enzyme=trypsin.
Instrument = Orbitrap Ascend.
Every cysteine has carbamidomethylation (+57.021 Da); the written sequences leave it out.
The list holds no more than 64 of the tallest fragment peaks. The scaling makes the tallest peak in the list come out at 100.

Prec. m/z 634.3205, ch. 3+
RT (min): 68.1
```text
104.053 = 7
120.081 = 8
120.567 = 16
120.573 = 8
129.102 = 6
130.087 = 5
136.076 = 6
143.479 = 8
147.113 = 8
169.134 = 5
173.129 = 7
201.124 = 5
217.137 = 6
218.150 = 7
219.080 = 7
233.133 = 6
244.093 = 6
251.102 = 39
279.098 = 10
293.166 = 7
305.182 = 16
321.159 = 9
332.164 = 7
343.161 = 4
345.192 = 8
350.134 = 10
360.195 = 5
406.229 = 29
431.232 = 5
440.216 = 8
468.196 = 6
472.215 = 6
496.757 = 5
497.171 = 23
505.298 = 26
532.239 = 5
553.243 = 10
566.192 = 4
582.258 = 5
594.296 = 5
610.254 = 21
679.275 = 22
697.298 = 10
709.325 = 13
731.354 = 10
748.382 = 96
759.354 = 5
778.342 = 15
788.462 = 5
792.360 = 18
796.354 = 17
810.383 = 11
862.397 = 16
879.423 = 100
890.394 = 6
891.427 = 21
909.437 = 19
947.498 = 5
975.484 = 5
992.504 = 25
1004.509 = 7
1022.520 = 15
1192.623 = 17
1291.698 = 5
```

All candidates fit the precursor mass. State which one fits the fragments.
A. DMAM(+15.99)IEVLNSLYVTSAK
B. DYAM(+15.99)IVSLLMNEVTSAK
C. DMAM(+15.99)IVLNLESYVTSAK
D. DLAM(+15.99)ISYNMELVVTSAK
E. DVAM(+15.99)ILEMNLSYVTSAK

Best fit: B
How many b and y ions match? 5 for A, 20 for B, 5 for C, 6 for D and 5 for E.

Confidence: confident, 99%
Peak identities:
imm M: 104.053
y1-H2O: 129.102
y1-NH3: 130.087
imm Y: 136.076
y1: 147.113
y2-NH3: 201.124
y2: 218.150
internal AM(+15.99): 219.080
internal NE: 244.093
a2: 251.102
b2: 279.098
y3: 305.182
internal AM(+15.99)I: 332.164
internal NEV: 343.161
b3: 350.134
internal M(+15.99)IV: 360.195
y4: 406.229
internal AM(+15.99)IV: 431.232
y8²⁺: 440.216
y9²⁺: 496.757
b4: 497.171
y5: 505.298
a5: 582.258
b5: 610.254
b6: 709.325
y7-NH3: 731.354
y7: 748.382
b7-H2O: 778.342
b7: 796.354
y8-NH3: 862.397
y8: 879.423
b8-H2O: 891.427
b8: 909.437
y9-NH3: 975.484
y9: 992.504
b9-H2O: 1004.509
b9: 1022.520
y11: 1192.623
y12: 1291.698